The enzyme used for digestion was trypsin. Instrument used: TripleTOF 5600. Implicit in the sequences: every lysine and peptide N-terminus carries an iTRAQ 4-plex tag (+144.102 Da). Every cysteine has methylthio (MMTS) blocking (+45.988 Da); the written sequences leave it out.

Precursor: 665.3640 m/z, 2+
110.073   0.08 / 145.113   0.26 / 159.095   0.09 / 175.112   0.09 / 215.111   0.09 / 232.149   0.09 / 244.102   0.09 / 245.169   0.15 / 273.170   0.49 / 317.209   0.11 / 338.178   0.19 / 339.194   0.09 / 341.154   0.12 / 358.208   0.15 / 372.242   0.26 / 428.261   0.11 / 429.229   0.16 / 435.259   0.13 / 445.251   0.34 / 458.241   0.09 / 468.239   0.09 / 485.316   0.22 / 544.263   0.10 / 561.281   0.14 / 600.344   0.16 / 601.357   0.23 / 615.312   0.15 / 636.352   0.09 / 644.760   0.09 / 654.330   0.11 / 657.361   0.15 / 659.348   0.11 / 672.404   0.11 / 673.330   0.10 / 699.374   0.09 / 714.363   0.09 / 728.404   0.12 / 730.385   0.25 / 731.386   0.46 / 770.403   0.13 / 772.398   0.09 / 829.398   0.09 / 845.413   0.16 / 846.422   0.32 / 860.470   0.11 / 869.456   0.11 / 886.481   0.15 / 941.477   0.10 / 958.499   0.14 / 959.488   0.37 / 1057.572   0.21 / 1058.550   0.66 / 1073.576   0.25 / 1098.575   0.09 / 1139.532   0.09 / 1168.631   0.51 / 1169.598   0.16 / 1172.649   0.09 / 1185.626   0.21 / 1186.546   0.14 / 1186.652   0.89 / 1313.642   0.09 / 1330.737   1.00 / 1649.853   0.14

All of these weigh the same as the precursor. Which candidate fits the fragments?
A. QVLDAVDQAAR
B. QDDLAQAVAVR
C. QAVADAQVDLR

Result: A, QVLDAVDQAAR.

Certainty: secure
Annotation: {"a1": 245.17, "b1": 273.17, "b2": 372.24, "y4": 445.25, "b3": 485.32, "b4": 600.34, "y6": 659.35, "y7": 730.39, "y8": 845.41, "y9-NH3": 941.48, "y9": 958.50, "y10": 1057.57}